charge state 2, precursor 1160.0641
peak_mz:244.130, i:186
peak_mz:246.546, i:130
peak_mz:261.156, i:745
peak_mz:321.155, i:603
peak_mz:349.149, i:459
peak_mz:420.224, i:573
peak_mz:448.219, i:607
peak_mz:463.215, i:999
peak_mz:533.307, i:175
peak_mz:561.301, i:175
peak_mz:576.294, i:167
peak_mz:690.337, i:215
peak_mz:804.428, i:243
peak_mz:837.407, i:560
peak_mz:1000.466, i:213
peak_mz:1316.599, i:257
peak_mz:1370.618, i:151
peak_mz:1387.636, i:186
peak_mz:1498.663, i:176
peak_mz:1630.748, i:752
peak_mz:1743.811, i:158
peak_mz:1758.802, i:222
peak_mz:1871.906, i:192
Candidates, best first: {"GAGYVLKDQATNTYFNISDNK": "very strong, 99%"}
Modifications: none
Formula: C102H155N27O35
Mass error: -1.8 ppm
Intensity explained: 98%
Cleavages seen: 13 of 20
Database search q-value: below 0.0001
Peak annotations:
m/z 244.130: y2-NH3
m/z 261.156: y2
m/z 321.155: a4
m/z 349.149: b4
m/z 420.224: a5
m/z 448.219: b5
m/z 463.215: y4
m/z 533.307: a6
m/z 561.301: b6
m/z 576.294: y5
m/z 690.337: y6
m/z 804.428: b8
m/z 837.407: y7
m/z 1000.466: y8
m/z 1316.599: y11
m/z 1370.618: y12-NH3
m/z 1387.636: y12
m/z 1498.663: y13-NH3
m/z 1630.748: y14
m/z 1743.811: b16
m/z 1758.802: y15
m/z 1871.906: y16

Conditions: Organism: Streptococcus mutans serotype C. The sample: material: cytoplasmic membrane; medium: Terleckyj defined medium; genotype: srtA deletion. Proteins were proteolysed with trypsin. Instrument = Q Exactive HF.